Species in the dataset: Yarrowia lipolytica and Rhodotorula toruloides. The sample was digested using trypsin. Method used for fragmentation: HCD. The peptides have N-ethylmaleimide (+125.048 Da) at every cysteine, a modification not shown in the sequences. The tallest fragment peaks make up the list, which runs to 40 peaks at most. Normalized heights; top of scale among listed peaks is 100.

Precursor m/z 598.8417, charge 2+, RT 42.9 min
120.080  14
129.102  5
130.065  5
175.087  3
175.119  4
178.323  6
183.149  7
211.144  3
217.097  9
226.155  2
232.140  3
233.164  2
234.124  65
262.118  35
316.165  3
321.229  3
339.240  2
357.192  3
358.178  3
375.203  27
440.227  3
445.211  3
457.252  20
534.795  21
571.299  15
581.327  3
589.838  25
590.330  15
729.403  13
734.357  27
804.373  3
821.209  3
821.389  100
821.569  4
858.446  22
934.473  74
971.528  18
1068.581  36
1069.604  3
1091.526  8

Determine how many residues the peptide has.
A total of 10 residues.

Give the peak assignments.
y_1 +R at 175.119; y_6 at 729.403; y_7 +E at 858.446; y_8 +I at 971.528; y_9 +P at 1068.581; y_9^2 at 534.795; b_2 +KP at 226.155; b_3 +I at 339.240; y_3-NH3 at 457.252; b_3-H2O at 321.229; parent-H2O^2 at 589.838; parent-NH3^2 at 590.330

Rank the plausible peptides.
#1 KPIEGTPWIR | 0.99
Probable co-eluting peptide: NFISYNPQGR, 2+, precursor 598.30. Ions: y_2 at 232.140; b_2 at 262.118; b_3 at 375.203; y_6 at 734.357; y_7 at 821.389; y_8 at 934.473